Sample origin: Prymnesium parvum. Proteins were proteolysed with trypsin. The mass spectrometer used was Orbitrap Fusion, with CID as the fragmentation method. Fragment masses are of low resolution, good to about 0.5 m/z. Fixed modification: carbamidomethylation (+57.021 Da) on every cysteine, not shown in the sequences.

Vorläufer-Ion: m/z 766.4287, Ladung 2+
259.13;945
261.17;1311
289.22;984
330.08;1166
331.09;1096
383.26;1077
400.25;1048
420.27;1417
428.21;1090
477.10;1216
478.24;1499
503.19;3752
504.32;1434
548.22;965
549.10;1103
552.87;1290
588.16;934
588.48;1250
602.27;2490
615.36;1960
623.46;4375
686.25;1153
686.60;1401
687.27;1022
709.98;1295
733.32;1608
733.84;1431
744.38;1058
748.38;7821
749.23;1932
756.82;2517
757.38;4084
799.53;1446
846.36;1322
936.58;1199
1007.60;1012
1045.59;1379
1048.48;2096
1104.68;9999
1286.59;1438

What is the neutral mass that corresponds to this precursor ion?
1530.843 Da, i.e. (m/z − 1.00728) × 2.

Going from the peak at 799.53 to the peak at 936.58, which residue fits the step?
The gap is 137.05, which matches histidine (H), residue mass 137.06.

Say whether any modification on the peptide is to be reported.
None to report.

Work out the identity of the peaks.
a5 or y9++ 400.25
b5 428.21
y12++ 552.87
y13++ 588.48
y7 615.36
y8 686.60
y16++ 709.98
b8 733.32
p-H2O++ 757.38
y9 799.53
b9 846.36
y10 936.58
y11 1007.60
b12 1045.59
y12 1104.68
b15 1286.59

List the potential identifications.
#1 LGADAPAHLAGAAVAVK (confidence 99%)

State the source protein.
pyridoxal 5'-phosphate synthase (glutamine hydrolyzing) (AB1Y20_006409, A0AB34J3V0), residues 200 to 216.

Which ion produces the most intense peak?
The peak at m/z 1104.68 belongs to y12, i.e. the last 12 residues (PAHLAGAAVAVK), charge 1+.